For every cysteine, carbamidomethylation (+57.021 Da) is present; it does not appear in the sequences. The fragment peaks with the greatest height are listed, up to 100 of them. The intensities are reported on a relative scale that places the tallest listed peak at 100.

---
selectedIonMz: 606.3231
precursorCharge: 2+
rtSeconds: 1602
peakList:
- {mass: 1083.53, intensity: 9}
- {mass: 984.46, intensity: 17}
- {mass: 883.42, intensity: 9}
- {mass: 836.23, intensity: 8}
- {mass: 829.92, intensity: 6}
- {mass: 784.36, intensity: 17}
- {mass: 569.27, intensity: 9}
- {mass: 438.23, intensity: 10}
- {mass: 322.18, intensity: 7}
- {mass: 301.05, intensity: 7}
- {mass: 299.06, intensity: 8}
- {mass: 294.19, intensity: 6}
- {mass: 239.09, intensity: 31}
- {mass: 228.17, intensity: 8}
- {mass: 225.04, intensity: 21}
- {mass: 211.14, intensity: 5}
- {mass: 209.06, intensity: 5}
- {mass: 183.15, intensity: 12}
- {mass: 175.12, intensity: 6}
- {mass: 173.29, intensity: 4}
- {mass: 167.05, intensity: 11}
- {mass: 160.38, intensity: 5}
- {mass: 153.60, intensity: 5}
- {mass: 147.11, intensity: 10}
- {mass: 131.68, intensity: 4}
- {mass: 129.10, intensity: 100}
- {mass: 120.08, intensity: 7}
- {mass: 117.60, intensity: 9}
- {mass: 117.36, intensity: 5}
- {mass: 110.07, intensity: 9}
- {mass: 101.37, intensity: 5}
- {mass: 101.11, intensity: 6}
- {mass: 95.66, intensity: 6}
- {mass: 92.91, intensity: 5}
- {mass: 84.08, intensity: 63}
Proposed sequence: KVTVSQMGSFK
ID confidence: 0.99
Other contenders: nothing close
Modified residues: none
Elemental formula: C53H90N14O16S
Theoretical neutral mass: 1210.6380 Da
Matched intensity: 62%
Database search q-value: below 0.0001
Taxon: Nitrospira moscoviensis
Measured neutral mass: 1210.632 Da
Stretches of unproven order: S5-Q6, G8-S9
Annotated peaks: 147.11 [y1], 294.19 [y2], 438.23 [y4], 569.27 [y5], 784.36 [y7], 883.42 [y8], 984.46 [y9], 1083.53 [y10], 228.17 [b2], 322.18 [b6(2+)], 129.10 [y1-H2O], 211.14 [b2-NH3], 101.11 [a1], 84.08 [K-NH3 immonium], 120.08 [F immonium]

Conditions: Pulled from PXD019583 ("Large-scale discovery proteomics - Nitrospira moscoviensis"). The biological source of the sample is Nitrospira moscoviensis. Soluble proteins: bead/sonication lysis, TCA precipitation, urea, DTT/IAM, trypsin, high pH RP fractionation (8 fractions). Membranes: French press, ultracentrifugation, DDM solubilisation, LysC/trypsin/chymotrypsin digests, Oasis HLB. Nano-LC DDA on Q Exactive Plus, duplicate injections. Sample details: run type: fraction series; strain: M-1; genome: NZ_CP011801.1; material: cells; medium: NOB mineral salts medium with nitrite; setting: membrane bioreactor, steady state; extract: soluble protein fraction, high pH reversed-phase fractionated; fraction: high pH fraction 8. Digestion of the proteins employed trypsin.